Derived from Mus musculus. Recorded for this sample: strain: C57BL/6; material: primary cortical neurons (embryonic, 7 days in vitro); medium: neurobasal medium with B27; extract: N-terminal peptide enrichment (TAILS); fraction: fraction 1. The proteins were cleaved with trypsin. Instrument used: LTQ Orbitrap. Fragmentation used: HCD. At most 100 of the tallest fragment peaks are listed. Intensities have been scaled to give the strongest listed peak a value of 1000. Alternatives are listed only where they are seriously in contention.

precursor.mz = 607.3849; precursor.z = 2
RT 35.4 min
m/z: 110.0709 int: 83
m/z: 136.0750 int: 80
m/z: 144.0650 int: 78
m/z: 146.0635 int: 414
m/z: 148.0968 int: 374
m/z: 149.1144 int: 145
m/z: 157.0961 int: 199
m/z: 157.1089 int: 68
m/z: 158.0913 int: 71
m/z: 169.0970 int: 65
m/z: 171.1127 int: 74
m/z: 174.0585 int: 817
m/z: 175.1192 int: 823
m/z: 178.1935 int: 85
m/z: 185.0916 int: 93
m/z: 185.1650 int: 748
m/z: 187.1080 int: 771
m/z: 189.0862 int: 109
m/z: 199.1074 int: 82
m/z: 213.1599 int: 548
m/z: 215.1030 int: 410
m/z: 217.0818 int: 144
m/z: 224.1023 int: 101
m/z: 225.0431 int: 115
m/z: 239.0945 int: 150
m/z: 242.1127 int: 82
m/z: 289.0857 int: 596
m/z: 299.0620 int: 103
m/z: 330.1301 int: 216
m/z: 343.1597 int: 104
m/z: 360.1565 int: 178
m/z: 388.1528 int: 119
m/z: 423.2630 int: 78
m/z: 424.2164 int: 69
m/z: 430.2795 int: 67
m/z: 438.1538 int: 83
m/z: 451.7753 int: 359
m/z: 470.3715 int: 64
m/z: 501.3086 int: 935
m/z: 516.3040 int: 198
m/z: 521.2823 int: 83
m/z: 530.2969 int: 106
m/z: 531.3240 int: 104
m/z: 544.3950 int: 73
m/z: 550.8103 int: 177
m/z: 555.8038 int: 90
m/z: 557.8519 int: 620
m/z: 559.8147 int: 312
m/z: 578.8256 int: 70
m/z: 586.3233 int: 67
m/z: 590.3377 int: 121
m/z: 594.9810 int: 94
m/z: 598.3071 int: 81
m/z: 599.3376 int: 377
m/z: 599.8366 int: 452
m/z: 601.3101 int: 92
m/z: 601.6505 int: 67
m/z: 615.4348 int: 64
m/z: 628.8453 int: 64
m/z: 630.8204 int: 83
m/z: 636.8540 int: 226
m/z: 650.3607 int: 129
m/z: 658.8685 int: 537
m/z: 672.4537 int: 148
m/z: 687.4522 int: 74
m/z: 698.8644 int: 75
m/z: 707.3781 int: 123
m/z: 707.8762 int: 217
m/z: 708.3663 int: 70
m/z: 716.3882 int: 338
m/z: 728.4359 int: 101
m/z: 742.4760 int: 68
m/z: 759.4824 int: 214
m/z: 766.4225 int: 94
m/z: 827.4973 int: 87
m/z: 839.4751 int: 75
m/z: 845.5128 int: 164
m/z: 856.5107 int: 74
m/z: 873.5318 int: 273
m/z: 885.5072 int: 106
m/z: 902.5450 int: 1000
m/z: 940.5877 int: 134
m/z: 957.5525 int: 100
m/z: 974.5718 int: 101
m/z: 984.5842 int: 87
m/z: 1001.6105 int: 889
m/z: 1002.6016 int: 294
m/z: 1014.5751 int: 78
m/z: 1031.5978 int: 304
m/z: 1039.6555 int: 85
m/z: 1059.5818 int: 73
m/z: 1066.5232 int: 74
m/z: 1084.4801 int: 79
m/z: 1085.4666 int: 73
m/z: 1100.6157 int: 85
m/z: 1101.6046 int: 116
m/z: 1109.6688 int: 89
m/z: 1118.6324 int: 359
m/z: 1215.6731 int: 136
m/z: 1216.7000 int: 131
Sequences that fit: {"VLVGGTK(me2)TGVVR": "90%"}
Modifications: dimethylation on K7; Molecular formula: C54H100N16O15; Monoisotopic mass: 1212.7554 Da; Error: -0.1 ppm; Matched intensity: 34%; Cleavages seen: 9 of 11; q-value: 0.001
Interpreted peaks: y1-H2O 157.1089, y1-NH3 158.0913, y1 175.1192, a2 185.1650, b2 213.1599, y8^2+ 423.2630, y4 430.2795, y9^2+ 451.7753, y10^2+ 501.3086, y5 531.3240, y11^2+ 557.8519, y6 687.4522, y8 845.5128, y9-NH3 885.5072, y9 902.5450, b10 940.5877, y10-NH3 984.5842, y10 1001.6105, b11 1039.6555